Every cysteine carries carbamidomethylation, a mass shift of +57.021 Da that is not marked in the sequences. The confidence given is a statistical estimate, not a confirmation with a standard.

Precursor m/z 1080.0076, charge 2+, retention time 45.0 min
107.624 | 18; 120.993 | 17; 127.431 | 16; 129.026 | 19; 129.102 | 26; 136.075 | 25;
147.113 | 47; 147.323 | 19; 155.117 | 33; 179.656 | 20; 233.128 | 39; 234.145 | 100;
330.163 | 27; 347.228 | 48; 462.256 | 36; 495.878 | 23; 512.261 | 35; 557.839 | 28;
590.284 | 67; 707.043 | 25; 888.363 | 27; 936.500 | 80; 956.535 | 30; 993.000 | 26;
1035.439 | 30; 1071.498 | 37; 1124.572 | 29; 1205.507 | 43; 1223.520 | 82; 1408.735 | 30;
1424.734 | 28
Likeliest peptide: (+26)-KGWNDCTFSTPYTLDLSK
How sure: 0.80
What each peak is:
  129.102 y1-H2O
  136.075 imm. Y
  147.113 y1
  155.117 b1
  234.145 y2
  330.163 internal TLD
  347.228 y3
  462.256 y4
  512.261 b4
  590.284 internal PYTLD
  888.363 b7
  936.500 y8
  1035.439 b8
  1071.498 parent-NH3(2+)
  1124.572 y10
  1205.507 b10-H2O
  1223.520 b10

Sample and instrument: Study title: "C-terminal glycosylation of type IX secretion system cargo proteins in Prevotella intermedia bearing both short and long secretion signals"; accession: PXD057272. The sample was obtained from Prevotella intermedia ATCC 25611 = DSM 20706. Experimental condition: strain: ATCC 25611; medium: brain-heart infusion and tryptic soy broth with hemin, vitamin K and cysteine; time: 24 h growth. Proteins were digested with trypsin. MS instrument: Orbitrap Fusion Lumos.